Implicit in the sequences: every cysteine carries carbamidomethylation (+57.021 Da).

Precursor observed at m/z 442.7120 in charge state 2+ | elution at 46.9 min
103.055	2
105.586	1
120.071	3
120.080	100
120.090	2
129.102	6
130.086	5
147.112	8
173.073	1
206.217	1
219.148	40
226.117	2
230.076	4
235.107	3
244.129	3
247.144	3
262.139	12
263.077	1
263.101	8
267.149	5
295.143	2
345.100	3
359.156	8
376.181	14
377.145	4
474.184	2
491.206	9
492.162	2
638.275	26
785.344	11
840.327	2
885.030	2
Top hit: VFFDNDK (99%)
Precursor error: +2.1 ppm; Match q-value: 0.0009; Precursor neutral mass: 883.409 Da; Residues the ladder does not order: none
Peak identities: 120.080 = immonium F; 129.102 = y1-H2O; 130.086 = y1-NH3; 147.112 = y1; 219.148 = a2; 230.076 = internal DN; 235.107 = internal FD-CO; 244.129 = y2-H2O; 247.144 = b2; 262.139 = y2; 263.101 = internal FD; 267.149 = internal FF-CO; 295.143 = internal FF; 345.100 = internal DND; 359.156 = y3-NH3; 376.181 = y3; 377.145 = internal FDN; 474.184 = y4-NH3; 491.206 = y4; 638.275 = y5; 785.344 = y6

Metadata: Proteolytic enzyme: trypsin. Spectra were acquired by HCD fragmentation; the instrument was Q Exactive.